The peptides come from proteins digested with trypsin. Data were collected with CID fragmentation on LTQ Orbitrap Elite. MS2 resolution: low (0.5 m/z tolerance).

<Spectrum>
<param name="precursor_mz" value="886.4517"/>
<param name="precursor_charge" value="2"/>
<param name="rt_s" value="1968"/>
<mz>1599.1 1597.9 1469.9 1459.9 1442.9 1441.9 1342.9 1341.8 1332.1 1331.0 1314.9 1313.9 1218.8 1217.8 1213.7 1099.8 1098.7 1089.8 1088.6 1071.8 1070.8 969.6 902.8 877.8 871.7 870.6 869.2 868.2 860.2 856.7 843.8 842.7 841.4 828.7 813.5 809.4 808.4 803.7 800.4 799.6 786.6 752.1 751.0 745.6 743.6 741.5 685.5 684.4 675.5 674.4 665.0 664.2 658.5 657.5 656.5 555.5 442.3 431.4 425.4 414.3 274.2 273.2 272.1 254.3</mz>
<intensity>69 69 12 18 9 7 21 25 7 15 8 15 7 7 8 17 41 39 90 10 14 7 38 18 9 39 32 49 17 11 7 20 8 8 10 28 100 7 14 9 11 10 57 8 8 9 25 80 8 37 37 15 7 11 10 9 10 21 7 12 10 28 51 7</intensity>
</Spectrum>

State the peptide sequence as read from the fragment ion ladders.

Neutral mass 1770.889 Da (precursor m/z 886.4517, 2+).

Take water plus a proton (19.018) as the start and read the y series from the C-terminus:
y? 431.4: +412.4 = a gap, not read here
y? 674.4: +243.0 = a mass that would fit D + K/Q, or E + N, or G + W, or R + S
y? 803.7: +129.3 = E
y? 902.8: +99.1 = V
y? 1088.6: +185.8 = a mass that would fit W, or A + D, or E + G, or S + V
y? 1217.8: +129.2 = E
y? 1331.0: +113.2 = L/I
y? 1459.9: +128.9 = E
From the final y ion to the whole peptide (MH+): 312.0 = maybe R + R

Starting from a proton (1.007), the b series reads from the N-terminus:
b? 442.3: +441.3 = a gap, not read here
b? 555.5: +113.2 = L/I
b? 684.4: +128.9 = E
b? 741.5: +57.1 = G
b? 870.6: +129.1 = E
b? 969.6: +99.0 = V
b? 1098.7: +129.1 = E
b? 1341.8: +243.1 = a mass that would fit D + K/Q, or E + N, or G + W, or R + S
b? 1469.9: +128.1 = K/Q
b? 1597.9: +128.0 = K/Q
The last b ion falls 156.0 short of MH+ minus water, which corresponds to R

These singly charged ions give only part of the sequence: <gap 312.0>ELEGEVE<gap 243.1>(K/Q)(K/Q)R. Each L may be isoleucine.

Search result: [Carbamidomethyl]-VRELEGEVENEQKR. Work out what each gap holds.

312.0: [Carbamidomethyl]-VR, 312.191 by calculation
243.1: NE, 243.086 by calculation
Total: 1770.886 Da calculated, 1770.889 Da from the precursor.

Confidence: 0.85
Peak identities: 431.4 -> y3 | 674.4 -> y5 | 803.7 -> y6 | 902.8 -> y7 | 1088.6 -> y9 | 1217.8 -> y10 | 1331.0 -> y11 | 1459.9 -> y12 | 808.4 -> y13^2 | 442.3 -> b3 | 555.5 -> b4 | 684.4 -> b5 | 741.5 -> b6 | 870.6 -> b7 | 969.6 -> b8 | 1098.7 -> b9 | 1341.8 -> b11 | 1469.9 -> b12 | 1597.9 -> b13 | 786.6 -> y6-NH3 | 1442.9 -> y12-NH3 | 425.4 -> b3-NH3 | 414.3 -> a3 or y3-NH3 | 656.5 -> a5 or y5-H2O | 799.6 -> b13^2 or y13-H2O^2 | 1070.8 -> a9 or y9-H2O | 1313.9 -> y11-NH3 or a11 | 877.8 -> p-H2O^2 | 675.5 -> y5 13C | 685.5 -> b5 13C | 871.7 -> b7 13C | 1099.8 -> b9 13C | 1332.1 -> y11 13C | 1342.9 -> b11 13C | 1599.1 -> b13 13C